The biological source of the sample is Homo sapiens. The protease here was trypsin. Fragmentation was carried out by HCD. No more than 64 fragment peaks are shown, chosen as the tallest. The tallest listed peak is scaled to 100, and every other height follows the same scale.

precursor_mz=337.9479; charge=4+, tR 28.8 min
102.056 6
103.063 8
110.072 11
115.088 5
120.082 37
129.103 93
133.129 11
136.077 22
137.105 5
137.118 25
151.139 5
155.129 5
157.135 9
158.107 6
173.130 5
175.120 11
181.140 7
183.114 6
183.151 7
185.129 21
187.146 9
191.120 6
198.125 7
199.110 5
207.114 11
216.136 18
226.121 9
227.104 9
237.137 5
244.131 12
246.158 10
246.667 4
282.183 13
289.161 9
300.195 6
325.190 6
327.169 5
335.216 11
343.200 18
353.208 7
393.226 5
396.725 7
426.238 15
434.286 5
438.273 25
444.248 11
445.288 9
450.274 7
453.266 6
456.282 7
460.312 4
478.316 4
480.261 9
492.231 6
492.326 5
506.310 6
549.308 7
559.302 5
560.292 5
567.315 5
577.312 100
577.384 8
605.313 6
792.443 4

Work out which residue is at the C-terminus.
The residue is arginine (R).

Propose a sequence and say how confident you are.
KDVTLSKPSFAR
Match probability: 99%

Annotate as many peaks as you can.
{"175.120": "y1+ +R", "246.158": "y2+ +A", "393.226": "y3+ +F", "480.261": "y4+ +S", "577.312": "y5+ +P", "289.161": "y5++", "353.208": "y6++ +K", "792.443": "y7+ +S", "396.725": "y7++", "453.266": "y8++ +L", "244.131": "b2+ +KD", "343.200": "b3+ +V", "444.248": "b4+ +T", "559.302": "y5-H2O+", "560.292": "y5-NH3+", "226.121": "b2-H2O+", "227.104": "b2-NH3+", "325.190": "b3-H2O+", "426.238": "b4-H2O+", "216.136": "a2+", "120.082": "immonium F"}

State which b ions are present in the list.
b2, b3 and b4.